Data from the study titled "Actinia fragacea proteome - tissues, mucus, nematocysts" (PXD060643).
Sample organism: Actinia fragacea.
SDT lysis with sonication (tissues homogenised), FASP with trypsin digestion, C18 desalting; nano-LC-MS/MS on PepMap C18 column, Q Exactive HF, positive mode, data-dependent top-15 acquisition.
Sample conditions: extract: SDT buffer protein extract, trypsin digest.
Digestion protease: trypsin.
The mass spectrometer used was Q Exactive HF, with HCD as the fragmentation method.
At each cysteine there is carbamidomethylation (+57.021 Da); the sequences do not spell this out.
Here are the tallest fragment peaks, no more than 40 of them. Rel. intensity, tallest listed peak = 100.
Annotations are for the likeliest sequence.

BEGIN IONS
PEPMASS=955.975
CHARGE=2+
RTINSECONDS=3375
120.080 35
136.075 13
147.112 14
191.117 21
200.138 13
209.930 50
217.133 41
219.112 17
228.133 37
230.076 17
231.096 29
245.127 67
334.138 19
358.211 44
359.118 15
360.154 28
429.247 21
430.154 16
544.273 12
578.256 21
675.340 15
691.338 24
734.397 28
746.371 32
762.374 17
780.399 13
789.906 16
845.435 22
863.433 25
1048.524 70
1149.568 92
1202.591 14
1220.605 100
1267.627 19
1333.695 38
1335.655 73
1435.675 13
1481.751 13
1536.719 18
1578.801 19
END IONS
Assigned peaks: 120.080 imm F | 147.112 y1 | 191.117 a2 | 217.133 PF-28 internal | 219.112 b2 | 245.127 PF internal | 334.138 b3 | 358.211 PFL internal | 360.154 FDP internal | 429.247 PFLA internal | 578.256 b5 | 691.338 b6 | 734.397 y7 | 762.374 b7 | 780.399 y15-18^2 | 845.435 b8-18 | 863.433 b8 | 1048.524 b10 | 1149.568 y11 | 1202.591 y12-18 | 1220.605 y12 | 1333.695 y13
Peptide matches:
- AFDPFLATGQESTTQGLK | 99%
Modified residues: none; Formula: C85H131N21O29; Monoisotopic mass: 1909.9422 Da; Matched intensity: 65%; Bond coverage: 9 of 17; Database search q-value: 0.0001; From protein: Uncharacterized protein LOC116290232 (LOC116290232, A0A6P8H9G2); Protein positions: 119-136; Observed mass: 1909.935 Da; Specificity: one end was not made by the enzyme; Order not fixed by the main ion series: A1-F2, P4-F5, G9-Q10, S12-L17